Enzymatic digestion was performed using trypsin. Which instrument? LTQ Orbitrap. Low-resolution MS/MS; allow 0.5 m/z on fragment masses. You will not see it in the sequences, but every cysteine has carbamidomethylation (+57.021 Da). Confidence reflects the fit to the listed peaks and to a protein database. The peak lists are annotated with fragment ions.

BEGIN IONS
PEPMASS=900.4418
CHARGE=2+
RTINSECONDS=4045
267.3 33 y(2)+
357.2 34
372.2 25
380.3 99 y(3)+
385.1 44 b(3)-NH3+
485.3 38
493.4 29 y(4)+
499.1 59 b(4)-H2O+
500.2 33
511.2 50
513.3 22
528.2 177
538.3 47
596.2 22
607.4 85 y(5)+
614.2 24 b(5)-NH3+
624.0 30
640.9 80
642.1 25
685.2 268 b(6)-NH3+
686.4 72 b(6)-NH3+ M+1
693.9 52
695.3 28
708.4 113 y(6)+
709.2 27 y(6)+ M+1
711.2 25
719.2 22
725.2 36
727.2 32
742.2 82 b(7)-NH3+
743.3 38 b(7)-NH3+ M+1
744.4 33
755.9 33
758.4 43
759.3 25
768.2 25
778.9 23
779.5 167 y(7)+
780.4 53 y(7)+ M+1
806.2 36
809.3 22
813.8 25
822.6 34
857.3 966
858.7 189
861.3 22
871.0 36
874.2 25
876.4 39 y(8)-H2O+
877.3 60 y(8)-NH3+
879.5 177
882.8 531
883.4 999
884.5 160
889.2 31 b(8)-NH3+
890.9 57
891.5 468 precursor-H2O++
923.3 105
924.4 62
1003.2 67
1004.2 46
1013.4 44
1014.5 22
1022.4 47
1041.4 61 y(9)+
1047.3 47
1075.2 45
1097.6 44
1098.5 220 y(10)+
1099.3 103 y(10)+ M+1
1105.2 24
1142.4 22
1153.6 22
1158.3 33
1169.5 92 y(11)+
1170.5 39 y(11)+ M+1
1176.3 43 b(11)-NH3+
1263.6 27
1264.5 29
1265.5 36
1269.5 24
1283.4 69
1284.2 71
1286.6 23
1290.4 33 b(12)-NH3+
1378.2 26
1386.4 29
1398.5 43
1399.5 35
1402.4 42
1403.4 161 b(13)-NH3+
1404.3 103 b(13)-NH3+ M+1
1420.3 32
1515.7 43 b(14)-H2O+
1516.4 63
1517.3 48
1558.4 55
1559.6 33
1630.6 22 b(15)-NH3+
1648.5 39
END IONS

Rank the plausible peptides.
QLCDNAGFDATNILNK(+6.02)
Confidence in the match: almost certain, 99%

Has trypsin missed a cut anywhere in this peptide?
No.

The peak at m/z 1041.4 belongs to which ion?
The peak at m/z 1041.4 is assigned to y(9)+, which represents the last 9 residues (FDATNILNK), charge 1+.